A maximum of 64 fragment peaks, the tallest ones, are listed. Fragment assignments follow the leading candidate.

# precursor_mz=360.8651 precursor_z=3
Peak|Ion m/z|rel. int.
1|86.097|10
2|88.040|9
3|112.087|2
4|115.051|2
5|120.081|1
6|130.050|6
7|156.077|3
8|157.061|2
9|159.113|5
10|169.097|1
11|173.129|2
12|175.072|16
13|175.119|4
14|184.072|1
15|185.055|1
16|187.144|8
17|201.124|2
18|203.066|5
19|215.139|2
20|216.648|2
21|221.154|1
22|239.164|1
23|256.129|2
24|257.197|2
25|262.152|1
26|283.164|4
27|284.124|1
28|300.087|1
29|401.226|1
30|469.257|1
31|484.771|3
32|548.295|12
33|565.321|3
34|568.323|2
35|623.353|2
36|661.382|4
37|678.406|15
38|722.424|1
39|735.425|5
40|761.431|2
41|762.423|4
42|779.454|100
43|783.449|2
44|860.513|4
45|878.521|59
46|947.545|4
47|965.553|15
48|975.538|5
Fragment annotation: 175.119 y1 +R; 262.152 y2 +S; 565.321 y4 +FR; 283.164 y4++; 678.406 y5 +I; 779.454 y6 +T; 878.521 y7 +V; 965.553 y8 +S; 203.066 b2 +DS; 401.226 y3-NH3; 548.295 y4-NH3; 661.382 y5-NH3; 762.423 y6-NH3; 860.513 y7-H2O; 947.545 y8-H2O; 185.055 b2-H2O; 284.124 b3-H2O; 88.040 a1; 175.072 a2; 173.129 internal VT-CO; 187.144 internal TI-CO; 201.124 internal VT; 215.139 internal TI; 86.097 imm L/I; 112.087 imm R-NH3; 120.081 imm F
Call: DSVTIFRSR (prob. 99%)
Mass error: +1.0 ppm
Backbone bonds with an ion: 7 of 8
Measured neutral mass: 1079.573 Da
Order not fixed by the main ion series: F6-R7

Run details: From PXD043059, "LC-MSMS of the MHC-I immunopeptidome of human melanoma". The biological material was derived from Homo sapiens. Conditions of this sample: extract: MHC class I immunoprecipitated peptides. No protease was used to prepare these peptides. Acquisition instrument: orbitrap.